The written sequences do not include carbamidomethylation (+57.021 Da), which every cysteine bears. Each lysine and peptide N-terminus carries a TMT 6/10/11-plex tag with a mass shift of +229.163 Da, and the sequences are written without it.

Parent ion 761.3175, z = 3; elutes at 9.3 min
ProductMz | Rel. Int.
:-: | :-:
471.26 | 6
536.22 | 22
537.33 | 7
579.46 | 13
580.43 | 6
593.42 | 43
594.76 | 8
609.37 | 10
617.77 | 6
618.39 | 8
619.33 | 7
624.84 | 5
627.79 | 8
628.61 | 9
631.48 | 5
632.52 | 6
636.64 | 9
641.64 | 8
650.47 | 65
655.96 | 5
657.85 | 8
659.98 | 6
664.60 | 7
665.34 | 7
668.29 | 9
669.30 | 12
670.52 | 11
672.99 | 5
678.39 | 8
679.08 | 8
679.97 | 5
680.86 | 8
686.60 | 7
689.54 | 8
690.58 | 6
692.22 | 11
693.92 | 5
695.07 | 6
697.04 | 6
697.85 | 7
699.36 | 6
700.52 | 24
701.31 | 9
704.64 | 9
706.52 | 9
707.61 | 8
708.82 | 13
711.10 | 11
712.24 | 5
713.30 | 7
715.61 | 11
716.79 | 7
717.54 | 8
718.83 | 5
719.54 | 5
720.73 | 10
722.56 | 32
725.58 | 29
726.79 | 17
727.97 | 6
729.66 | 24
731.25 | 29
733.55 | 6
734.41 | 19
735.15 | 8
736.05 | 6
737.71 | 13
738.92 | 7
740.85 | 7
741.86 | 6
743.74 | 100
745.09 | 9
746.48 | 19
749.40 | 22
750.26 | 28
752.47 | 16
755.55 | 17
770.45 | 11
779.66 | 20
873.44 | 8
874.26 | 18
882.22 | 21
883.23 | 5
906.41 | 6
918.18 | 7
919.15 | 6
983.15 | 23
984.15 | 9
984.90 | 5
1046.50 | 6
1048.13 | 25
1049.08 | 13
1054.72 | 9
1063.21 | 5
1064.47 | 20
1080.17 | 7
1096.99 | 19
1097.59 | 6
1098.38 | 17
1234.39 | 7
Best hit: LQCQCEHNTCGESCNR
Match probability: 99%
Chemical formula: C83[13C]4H141N30[15N]O33S4 | Calculated mass: 2280.9295 Da | Precursor error: +0.5 ppm | Share of listed intensity explained: 19% | Backbone bonds with an ion: 6 of 15 | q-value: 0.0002 | Source protein: Laminin subunit alpha-1 (LAMA1, P25391) | Protein's organism: Homo sapiens | Precursor neutral mass: 2280.931 Da | Order taken from the database: L1-Q2, C3-E6, C10-E12, S13-R16
Annotation: 536.22 y4 | 882.22 y7 | 983.15 y8 | 1234.39 y10 | 617.77 y10++ | 471.26 b2 | 593.42 b7++ | 650.47 b8++ | 755.55 prec-H2O+++ | 537.33 y4 iso1 | 883.23 y7 iso1 | 984.15 y8 iso1

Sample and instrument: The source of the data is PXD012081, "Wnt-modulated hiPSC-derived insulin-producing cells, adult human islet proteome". Material from Homo sapiens was analysed. Peptides were generated by digestion with trypsin. Recorded with CID fragmentation (instrument: Orbitrap Fusion). The fragment scans are low resolution (about ±0.5 m/z).